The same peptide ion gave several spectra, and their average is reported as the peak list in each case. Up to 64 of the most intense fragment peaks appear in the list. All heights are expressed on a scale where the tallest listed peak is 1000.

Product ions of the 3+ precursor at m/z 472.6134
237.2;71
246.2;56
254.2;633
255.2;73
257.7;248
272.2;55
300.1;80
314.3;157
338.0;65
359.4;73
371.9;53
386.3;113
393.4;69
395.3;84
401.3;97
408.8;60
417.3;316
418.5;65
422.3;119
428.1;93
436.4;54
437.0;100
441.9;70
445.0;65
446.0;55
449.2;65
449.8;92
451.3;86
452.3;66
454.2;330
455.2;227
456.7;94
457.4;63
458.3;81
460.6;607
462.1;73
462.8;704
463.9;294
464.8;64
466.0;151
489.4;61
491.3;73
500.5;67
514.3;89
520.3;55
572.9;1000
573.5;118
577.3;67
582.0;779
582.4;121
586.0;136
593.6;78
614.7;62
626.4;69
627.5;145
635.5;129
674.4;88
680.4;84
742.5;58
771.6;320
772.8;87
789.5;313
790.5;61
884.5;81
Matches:
1. RPYPLDTTLIVK (firm, 99%)
PTMs: none | Chemical formula: C66H110N16O18 | Calculated monoisotopic mass: 1414.8184 Da | Protein: TATA-binding protein-associated factor mot1 (mot1, O43065) | Location: 717-728
Ion assignments:
m/z 246.2: y2
m/z 254.2: b2
m/z 257.7: b4 2+
m/z 314.3: b5 2+
m/z 338.0: y6 2+
m/z 359.4: y3
m/z 371.9: b6 2+
m/z 386.3: y7-H2O 2+
m/z 395.3: y7 2+
m/z 417.3: b3
m/z 422.3: b7 2+
m/z 500.5: y9 2+
m/z 514.3: b4
m/z 572.9: y10-H2O 2+
m/z 573.5: y5
m/z 582.0: y10 2+
m/z 586.0: b10 2+
m/z 627.5: b5
m/z 635.5: b11 2+
m/z 674.4: y6
m/z 742.5: b6
m/z 789.5: y7
m/z 790.5: y7 M+1

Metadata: Taxon: Schizosaccharomyces pombe. Fragmentation = CID. Fragment tolerance: 0.5 m/z.